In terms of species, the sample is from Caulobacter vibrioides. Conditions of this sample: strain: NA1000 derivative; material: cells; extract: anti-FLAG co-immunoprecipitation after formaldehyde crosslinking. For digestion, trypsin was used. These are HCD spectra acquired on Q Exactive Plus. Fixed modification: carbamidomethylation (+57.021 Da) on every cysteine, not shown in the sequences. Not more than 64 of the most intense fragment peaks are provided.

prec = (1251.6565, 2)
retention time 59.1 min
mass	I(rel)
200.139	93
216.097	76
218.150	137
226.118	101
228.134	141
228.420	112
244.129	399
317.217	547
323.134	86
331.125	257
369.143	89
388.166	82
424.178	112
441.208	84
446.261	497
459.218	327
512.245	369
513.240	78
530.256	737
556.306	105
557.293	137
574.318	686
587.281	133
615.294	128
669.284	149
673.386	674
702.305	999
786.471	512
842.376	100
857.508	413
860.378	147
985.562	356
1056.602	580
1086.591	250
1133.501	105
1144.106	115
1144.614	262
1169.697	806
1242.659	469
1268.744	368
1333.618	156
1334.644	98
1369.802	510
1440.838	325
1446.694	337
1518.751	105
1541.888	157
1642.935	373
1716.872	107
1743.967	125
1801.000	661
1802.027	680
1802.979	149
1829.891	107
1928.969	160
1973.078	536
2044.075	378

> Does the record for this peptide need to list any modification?
None.

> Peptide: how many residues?
Peptide length = 25 residues.

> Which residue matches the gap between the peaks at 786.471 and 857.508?
The step is 71.037; alanine (A) has residue mass 71.037 and matches it.

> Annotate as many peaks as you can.
y3+ (317.217), y4+ (446.261), y5+ (574.318), y6+ (673.386), y7+ (786.471), y8+ (857.508), y9+ (985.562), y10+ (1056.602), y11+ (1169.697), y12+ (1268.744), y13+ (1369.802), y14+ (1440.838), y15+ (1541.888), y16+ (1642.935), y17+ (1743.967), y18+ (1801.000), y21+ (2044.075), y22++ (1086.591), y23++ (1144.106), b2+ (216.097), b3+ (331.125), b4+ (459.218), b5+ (530.256), b6+ (587.281), b7+ (702.305), b9+ (860.378), b12+ (1133.501), b14+ (1333.618), b15+ (1446.694), b20+ (1928.969), y5-H2O+ (556.306), y5-NH3+ (557.293), b4-H2O+ (441.208), b5-H2O+ (512.245), p-H2O++ (1242.659), KA internal (200.139), VQ internal (228.134), DK internal (244.129), y23++ M+1 (1144.614)

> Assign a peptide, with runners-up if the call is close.
TNDKAGDGTTTATVLAQAIVQEGLK
Estimated confidence: firm
Lower-ranked matches: none

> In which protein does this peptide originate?
Chaperonin GroEL (groEL, B8H163), residues 81 to 105.